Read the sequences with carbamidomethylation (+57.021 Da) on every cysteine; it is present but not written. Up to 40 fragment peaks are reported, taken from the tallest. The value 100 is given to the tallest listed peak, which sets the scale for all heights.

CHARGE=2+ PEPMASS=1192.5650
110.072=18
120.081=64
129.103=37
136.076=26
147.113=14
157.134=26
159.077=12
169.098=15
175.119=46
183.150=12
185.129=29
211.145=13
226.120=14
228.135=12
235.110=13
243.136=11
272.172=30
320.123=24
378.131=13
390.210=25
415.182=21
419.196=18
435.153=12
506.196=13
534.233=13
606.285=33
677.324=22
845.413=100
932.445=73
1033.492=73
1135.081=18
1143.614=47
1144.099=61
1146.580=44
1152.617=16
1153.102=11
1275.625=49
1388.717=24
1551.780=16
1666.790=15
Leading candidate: ALDDFGVDYIELTSPAASEQSR [very strong, 99%]
Calculated mass: 2383.1179 Da; Error: -1.0 ppm; Matched intensity: 70%; Cleavages seen: 14 of 21; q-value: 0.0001; Protein: homocitrate synthase (lys-5, V5IKX8); Observed mass: 2383.115 Da
Peak labels: 175.119 -> y1, 390.210 -> y3, 606.285 -> y5, 677.324 -> y6, 845.413 -> y8, 932.445 -> y9, 1033.492 -> y10, 1146.580 -> y11, 1275.625 -> y12, 1388.717 -> y13, 1551.780 -> y14, 1666.790 -> y15, 185.129 -> b2, 415.182 -> b4, 157.134 -> a2, 159.077 -> AS internal, 169.098 -> PA internal, 243.136 -> IE internal, 320.123 -> DFG internal, 378.131 -> DDF internal, 419.196 -> DFGV internal, 435.153 -> DDFG internal, 120.081 -> imm. F, 136.076 -> imm. Y

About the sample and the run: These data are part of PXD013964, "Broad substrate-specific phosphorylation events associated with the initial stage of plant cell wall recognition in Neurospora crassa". The specimen is from Neurospora crassa. The sample was digested using trypsin. Source instrument: Q Exactive.